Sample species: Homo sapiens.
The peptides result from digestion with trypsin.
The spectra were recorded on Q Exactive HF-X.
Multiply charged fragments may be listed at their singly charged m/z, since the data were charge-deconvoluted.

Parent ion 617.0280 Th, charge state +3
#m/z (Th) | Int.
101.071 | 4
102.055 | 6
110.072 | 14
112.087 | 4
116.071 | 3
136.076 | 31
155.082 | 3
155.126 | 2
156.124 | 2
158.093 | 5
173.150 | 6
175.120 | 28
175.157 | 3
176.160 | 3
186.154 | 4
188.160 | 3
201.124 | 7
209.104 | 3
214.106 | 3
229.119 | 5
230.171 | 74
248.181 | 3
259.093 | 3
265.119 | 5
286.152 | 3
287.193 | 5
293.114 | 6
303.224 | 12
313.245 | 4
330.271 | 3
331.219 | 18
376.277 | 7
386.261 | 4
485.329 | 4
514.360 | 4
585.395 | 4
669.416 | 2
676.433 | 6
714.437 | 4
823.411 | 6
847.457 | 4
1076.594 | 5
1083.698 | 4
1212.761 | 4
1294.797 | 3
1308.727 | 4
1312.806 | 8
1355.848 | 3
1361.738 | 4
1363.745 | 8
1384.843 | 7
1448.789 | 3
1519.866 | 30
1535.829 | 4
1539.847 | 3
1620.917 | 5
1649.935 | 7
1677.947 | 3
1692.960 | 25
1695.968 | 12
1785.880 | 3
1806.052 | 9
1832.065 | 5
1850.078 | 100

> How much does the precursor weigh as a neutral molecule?
Result 1848.062 Da; calc: (m/z − 1.00728) × 3.

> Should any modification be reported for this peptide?
Yes, the peptide has a TMT 6/10/11-plex tag on the N-terminus and a TMT 6/10/11-plex tag on K5.

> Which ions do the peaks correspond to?
175.120 = y1, 823.411 = y7, 1308.727 = y9, 331.219 = b1, 669.416 = b4, 1083.698 = b6, 1312.806 = b8, 158.093 = y1-NH3, 286.152 = y2-NH3, 1294.797 = b8-H2O, 303.224 = a1, 101.071 = imm Q, 112.087 = imm R-NH3, 136.076 = imm Y, 230.171 = intact tag

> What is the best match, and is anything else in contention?
- [TMT6plex]-TPLQK[TMT6plex]GQTAYQR (confidence 99%)

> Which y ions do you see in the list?
y1, y7 and y9.

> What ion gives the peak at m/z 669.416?
The signal at m/z 669.416 is annotated b4: the first 4 residues (TPLQ), charge 1+.